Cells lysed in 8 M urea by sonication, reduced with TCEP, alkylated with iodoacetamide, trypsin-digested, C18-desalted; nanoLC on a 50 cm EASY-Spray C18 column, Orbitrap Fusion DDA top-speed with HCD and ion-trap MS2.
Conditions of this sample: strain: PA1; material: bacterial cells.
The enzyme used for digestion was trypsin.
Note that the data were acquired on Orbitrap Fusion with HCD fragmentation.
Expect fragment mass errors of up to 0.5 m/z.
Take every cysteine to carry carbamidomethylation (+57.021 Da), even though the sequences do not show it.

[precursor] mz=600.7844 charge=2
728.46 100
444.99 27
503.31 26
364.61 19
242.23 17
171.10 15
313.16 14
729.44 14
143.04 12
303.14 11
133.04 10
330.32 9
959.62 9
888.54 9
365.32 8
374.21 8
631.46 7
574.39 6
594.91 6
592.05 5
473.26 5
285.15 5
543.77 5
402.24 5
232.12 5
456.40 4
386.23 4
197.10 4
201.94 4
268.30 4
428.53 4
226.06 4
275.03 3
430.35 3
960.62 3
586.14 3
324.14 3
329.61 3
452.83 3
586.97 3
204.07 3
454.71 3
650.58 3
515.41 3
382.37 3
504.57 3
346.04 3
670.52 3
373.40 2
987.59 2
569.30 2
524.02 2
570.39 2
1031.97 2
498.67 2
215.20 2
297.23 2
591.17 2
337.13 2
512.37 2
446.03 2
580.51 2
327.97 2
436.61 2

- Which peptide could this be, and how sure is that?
  AVAACPGAPACR
Match confidence: confident

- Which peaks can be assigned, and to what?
  143.04 → a2
171.10 → b2
242.23 → b3
313.16 → b4
364.61 → y7++
444.99 → y8++
473.26 → b5
503.31 → y4
574.39 → y5
631.46 → y6
728.46 → y7
729.44 → y7 M+1
888.54 → y8
959.62 → y9
960.62 → y9 M+1

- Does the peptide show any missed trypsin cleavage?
  No, none.